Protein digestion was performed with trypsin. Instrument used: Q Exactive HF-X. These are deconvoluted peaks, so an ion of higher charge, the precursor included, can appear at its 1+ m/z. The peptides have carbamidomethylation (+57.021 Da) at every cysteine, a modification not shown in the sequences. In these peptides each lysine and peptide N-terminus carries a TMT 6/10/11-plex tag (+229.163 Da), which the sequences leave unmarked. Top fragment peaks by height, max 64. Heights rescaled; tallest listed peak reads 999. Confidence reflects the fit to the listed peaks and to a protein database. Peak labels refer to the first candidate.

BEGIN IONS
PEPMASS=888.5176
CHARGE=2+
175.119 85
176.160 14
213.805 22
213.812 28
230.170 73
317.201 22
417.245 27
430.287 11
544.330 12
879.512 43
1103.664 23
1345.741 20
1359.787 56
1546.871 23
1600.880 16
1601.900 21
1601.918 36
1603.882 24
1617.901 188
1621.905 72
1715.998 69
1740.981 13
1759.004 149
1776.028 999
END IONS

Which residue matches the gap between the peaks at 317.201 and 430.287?
That is a gap of 113.086, so it matches leucine or isoleucine (L/I) (residue mass 113.084).

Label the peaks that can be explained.
y1 175.119 | whole tag 230.170 | b1 317.201 | y3 417.245 | b2 430.287 | b3 544.330 | precursor-H2O++ 879.512 | y7 1103.664 | b8 1359.787 | b10 1601.918 | precursor 1776.028

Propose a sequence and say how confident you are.
SLNESKIEIER
Est. probability: 99%

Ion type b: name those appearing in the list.
b1, b2, b3, b8 and b10.

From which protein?
Desmoplakin (DSP, P15924), residues 1695 to 1705.